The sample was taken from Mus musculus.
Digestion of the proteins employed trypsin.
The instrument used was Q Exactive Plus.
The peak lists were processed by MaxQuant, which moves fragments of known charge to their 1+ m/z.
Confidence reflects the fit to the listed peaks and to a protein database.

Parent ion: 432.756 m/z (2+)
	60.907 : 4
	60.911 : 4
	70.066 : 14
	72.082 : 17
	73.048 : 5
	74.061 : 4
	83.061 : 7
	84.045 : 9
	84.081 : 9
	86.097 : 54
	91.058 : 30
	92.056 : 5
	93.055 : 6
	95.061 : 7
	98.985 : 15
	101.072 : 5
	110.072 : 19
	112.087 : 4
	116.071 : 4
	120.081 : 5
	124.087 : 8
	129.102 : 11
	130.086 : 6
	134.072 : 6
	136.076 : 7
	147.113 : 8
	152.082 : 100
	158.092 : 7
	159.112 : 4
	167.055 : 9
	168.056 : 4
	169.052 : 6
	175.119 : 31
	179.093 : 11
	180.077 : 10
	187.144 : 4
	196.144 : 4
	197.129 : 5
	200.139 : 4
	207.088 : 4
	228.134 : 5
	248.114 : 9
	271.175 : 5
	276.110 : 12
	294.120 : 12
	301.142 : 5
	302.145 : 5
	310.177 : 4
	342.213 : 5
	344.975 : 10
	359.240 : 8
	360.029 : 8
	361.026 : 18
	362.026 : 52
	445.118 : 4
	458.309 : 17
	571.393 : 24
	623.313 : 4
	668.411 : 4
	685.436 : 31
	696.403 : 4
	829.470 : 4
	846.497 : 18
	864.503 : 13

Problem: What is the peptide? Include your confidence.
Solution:
1. [Acetyl]-HNIVALR, 90%

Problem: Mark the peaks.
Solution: a1 = 152.08; Imm-L/I = 86.10; y6 = 685.44; y1 = 175.12; y5 = 571.39; Imm-H = 110.07; y4 = 458.31; Imm-V = 72.08; precursor = 864.50; b2-H2O = 276.11; b2 = 294.12; b1 = 180.08; y3 = 359.24; y1-NH3 = 158.09; y2-NH3 = 271.18; internal NI = 228.13; y3-NH3 = 342.21; internal NI-CO = 200.14; Imm-R-NH3 = 112.09; y6-NH3 = 668.41

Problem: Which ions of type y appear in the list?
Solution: y1, y3, y4, y5 and y6.

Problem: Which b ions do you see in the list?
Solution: b1 and b2.

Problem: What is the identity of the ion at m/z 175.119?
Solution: mz=175.119; ion=y1; description=the last residue (R), charge 1+